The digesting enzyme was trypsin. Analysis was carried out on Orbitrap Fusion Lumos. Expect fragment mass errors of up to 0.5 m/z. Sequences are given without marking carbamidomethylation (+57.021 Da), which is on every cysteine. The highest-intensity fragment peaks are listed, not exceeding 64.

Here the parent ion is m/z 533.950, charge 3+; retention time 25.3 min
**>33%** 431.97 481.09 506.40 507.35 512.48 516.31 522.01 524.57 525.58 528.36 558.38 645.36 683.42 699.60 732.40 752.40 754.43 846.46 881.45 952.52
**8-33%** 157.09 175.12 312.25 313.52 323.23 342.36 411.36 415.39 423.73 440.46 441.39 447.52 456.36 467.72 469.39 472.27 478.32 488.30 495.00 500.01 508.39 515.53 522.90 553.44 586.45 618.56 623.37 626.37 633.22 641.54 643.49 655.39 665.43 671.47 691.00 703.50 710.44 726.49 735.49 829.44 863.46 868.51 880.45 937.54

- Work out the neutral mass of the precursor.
  The expression (m/z − 1.00728) × 3 evaluates to 1598.828 Da.

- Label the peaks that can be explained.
  175.12 is y(1)+ +R, 312.25 is y(2)+ +H, 411.36 is y(3)+ +V, 558.38 is y(4)+ +F, 645.36 is y(5)+ +S, 323.23 is y(5)++, 732.40 is y(6)+ +S, 846.46 is y(7)+ +N, 423.73 is y(7)++, 512.48 is b(4)+, 626.37 is b(5)+ +N, 683.42 is b(6)+ +G, 342.36 is b(6)++, 754.43 is b(7)+ +A, 868.51 is b(8)+ +N, 478.32 is b(9)++ +S, 522.01 is b(10)++ +S, 829.44 is y(7)-NH3+, 665.43 is b(6)-H2O+, 937.54 is b(9)-H2O+, 469.39 is b(9)-H2O++, 586.45 is b(11)-H2O++, 655.39 is a(6)+, 528.36 is precursor-H2O+++

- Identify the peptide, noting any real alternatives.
  RLLENGANSSFVHR (confidence 99%)

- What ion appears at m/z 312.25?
  The ion observed at m/z 312.25 is y(2)+. It represents the last 2 residues (HR), charge 1+.

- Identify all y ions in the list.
  y1, y2, y3, y4, y5, y6 and y7.

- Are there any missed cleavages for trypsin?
  Cleavage was missed after R1, for a total of 1.